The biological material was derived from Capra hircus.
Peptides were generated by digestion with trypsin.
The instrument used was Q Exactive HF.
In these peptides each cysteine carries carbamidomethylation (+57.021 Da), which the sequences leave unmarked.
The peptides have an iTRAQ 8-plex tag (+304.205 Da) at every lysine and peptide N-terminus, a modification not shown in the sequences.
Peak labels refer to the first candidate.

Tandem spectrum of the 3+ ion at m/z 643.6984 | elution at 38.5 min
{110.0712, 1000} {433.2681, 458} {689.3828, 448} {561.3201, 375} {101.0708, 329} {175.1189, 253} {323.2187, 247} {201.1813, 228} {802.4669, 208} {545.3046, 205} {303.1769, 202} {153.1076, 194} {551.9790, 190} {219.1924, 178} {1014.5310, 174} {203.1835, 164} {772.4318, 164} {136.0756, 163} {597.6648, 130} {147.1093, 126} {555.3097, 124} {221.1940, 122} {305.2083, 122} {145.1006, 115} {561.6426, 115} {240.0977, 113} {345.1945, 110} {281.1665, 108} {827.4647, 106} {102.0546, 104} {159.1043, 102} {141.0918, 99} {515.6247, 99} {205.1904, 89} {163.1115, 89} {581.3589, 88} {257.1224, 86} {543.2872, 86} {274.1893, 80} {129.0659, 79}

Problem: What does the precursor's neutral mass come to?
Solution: The calculation (m/z − 1.00728) × 3 returns 1928.073 Da.

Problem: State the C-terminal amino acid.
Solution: Arginine, written R.

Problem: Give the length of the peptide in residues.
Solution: Peptide length = 13 residues.

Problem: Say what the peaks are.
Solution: 175.1189 -> y_1 | 303.1769 -> y_2 | 545.3046 -> y_4 | 772.4318 -> y_6 | 1014.5310 -> y_8 | 433.2681 -> b_1 | 561.3201 -> b_2 | 689.3828 -> b_3 | 802.4669 -> b_4 | 555.3097 -> y_9-H2O²⁺ | 101.0708 -> immonium Q | 102.0546 -> immonium E

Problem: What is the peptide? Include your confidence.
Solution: QQQLLNQQVLEQR
Estimated confidence: 0.99

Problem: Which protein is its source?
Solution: Regulatory factor X associated protein (RFXAP, A0A452DVE3), residues 250 to 262.

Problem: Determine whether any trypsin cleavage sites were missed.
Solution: No site was missed.

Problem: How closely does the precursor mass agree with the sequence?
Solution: -0.7 ppm, based on a calculated m/z of 643.6988.